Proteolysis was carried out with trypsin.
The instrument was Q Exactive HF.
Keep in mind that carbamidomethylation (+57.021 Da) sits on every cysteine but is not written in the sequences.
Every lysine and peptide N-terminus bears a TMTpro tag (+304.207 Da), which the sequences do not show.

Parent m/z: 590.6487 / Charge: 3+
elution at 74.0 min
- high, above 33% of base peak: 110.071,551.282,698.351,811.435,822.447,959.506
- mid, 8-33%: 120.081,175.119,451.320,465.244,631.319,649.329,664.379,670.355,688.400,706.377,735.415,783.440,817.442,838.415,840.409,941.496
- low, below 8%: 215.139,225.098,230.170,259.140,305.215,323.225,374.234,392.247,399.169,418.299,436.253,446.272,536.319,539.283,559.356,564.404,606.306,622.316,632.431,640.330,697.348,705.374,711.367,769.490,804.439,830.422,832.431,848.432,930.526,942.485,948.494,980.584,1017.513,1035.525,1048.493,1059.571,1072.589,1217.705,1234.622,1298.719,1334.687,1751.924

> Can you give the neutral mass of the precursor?
Subtract 1.00728 from the m/z and multiply the result by 3: 1768.924 Da.

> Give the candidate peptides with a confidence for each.
MDFIHSAQFLTR
ID confidence: confident, 99%

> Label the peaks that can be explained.
110.07 immonium H, 822.45 y7, 698.35 b3, 959.51 y8, 551.28 b2, 811.44 b4, 735.42 y6, 120.08 immonium F, 175.12 y1, 941.50 y8-18, 670.36 a3, 783.44 a4, 664.38 y5, 536.32 y4, 948.49 b5, 436.25 b1, 305.22 tag ion, 1072.59 y9, 1334.69 y11, 225.10 int. HS, 1234.62 b8, 1017.51 b6-18, 942.49 y8-17, 259.14 y2-17, 1035.53 b6, 804.44 y7-18, 215.14 int. LT

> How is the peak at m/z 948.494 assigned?
Peak m/z 948.494 -> b5: the first 5 residues (MDFIH), charge 1+.

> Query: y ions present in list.
y1, y4, y5, y6, y7, y8, y9 and y11.

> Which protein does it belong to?
TBC1 domain family member 14 (Tbc1d14, Q5CD77), residues 634 to 645.

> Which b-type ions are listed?
b1, b2, b3, b4, b5, b6 and b8.